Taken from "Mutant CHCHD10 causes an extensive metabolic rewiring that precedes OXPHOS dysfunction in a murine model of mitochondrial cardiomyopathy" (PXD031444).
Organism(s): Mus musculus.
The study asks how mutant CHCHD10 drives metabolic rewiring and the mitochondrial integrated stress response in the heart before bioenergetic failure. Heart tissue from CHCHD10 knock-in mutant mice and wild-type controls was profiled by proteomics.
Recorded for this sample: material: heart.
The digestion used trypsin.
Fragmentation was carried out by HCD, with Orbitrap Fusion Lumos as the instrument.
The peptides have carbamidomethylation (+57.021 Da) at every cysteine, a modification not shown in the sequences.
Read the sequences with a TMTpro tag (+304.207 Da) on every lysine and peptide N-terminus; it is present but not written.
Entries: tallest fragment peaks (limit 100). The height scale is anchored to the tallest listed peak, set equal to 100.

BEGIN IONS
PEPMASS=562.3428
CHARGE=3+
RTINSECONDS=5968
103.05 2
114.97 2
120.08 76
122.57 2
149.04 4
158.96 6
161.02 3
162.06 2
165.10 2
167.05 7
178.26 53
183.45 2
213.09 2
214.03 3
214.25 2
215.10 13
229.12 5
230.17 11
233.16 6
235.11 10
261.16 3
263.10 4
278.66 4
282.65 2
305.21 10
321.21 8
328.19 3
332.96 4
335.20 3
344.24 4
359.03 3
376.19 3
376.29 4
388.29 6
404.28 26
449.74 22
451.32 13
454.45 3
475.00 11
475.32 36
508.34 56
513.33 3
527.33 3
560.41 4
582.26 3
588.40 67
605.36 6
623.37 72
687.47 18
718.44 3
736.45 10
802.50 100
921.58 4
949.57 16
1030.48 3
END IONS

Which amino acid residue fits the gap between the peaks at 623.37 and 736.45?
A difference of 113.08 is observed; it matches leucine or isoleucine (L/I), residue mass 113.08.

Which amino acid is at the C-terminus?
Lysine, symbol K.

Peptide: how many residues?
Number of residues: 10.

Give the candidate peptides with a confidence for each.
VALVDFLDGK
Conf.: 0.99
Could also be: n/a

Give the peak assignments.
- 120.08: immonium F
- 215.10: int(VD)
- 229.12: int(LD)
- 233.16: int(FL-CO)
- 235.11: int(DF-CO)
- 261.16: int(FL)
- 263.10: int(DF)
- 305.21: tag ion
- 328.19: int(LVD)
- 376.19: int(DFL)
- 376.29: a1+
- 404.28: b1+
- 451.32: y1+
- 475.32: b2+
- 508.34: y2+
- 560.41: a3+
- 588.40: b3+
- 605.36: y3-H2O+
- 623.37: y3+
- 687.47: b4+
- 718.44: y4-H2O+
- 736.45: y4+
- 802.50: b5+
- 921.58: a6+
- 949.57: b6+